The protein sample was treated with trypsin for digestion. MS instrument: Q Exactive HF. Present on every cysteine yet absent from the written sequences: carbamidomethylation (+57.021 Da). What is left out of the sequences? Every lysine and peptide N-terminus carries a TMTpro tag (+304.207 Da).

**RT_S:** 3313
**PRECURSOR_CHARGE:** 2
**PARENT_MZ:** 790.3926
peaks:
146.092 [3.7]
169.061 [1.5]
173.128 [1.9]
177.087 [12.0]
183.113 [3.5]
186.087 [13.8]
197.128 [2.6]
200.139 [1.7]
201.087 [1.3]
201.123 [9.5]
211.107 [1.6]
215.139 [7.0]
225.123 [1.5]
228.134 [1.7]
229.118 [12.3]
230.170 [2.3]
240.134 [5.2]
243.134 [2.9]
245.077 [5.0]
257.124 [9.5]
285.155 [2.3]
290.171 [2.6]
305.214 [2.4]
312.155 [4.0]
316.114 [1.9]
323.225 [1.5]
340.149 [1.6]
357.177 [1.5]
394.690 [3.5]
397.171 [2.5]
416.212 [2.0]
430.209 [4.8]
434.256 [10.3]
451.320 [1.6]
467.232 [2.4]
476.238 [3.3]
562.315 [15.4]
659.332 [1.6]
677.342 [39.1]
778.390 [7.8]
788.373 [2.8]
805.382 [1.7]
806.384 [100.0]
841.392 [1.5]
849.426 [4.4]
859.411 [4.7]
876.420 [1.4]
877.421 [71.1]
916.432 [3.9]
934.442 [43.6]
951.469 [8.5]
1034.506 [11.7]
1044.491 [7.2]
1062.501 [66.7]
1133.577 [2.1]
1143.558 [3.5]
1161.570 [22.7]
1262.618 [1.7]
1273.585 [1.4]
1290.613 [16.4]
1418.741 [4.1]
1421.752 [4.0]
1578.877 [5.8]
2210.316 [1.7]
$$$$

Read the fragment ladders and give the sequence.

The 2+ precursor at m/z 790.3926 corresponds to a neutral mass of 1578.771 Da.

b series, read from the N-terminus, starting from a proton (1.007):
b1 434.256: +433.249 = E with the terminal +304.21
b2 562.315: +128.059 = Q
b3 677.342: +115.027 = D
b4 806.384: +129.042 = E
b5 877.421: +71.037 = A
b6 934.442: +57.021 = G
b7 1062.501: +128.059 = Q
b8 1161.570: +99.069 = V
b9 1290.613: +129.043 = E
From the last b ion to the whole peptide (MH+, less water): 271.15 = an unread stretch

Result: EQDEAGQVE(271.15 Da), incomplete where a mass is shown.

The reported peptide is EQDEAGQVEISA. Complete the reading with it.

271.15: ISA, 271.153 by calculation
Peptide mass: 1578.770 Da (calculated).

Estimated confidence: confident
Marked peaks: 806.384 = b4; 877.421 = b5; 1062.501 = b7; 934.442 = b6; 677.342 = b3; 1161.570 = b8; 1290.613 = b9; 562.315 = b2; 186.087 = int(GQ); 229.118 = int(VE); 177.087 = y2; 1034.506 = a7; 434.256 = b1; 257.124 = int(AGQ); 201.123 = int(IS); 778.390 = a4; 1044.491 = b7-18; 215.139 = int(EI-28); 245.077 = int(DE); 859.411 = b5-18; 849.426 = a5; 916.432 = b6-18; 1143.558 = b8-18; 183.113 = int(IS-18); 243.134 = int(EI); 788.373 = b4-18; 290.171 = y3; 305.214 = cleaved tag; 285.155 = int(GQV); 1133.577 = a8; 173.128 = int(IS-28); 316.114 = int(DEA); 200.139 = int(QV-28); 228.134 = int(QV); 1262.618 = a9; 659.332 = b3-18; 211.107 = int(VE-18); 357.177 = int(QVE); 225.123 = int(EI-18); 1273.585 = b9-17; 201.087 = int(EA)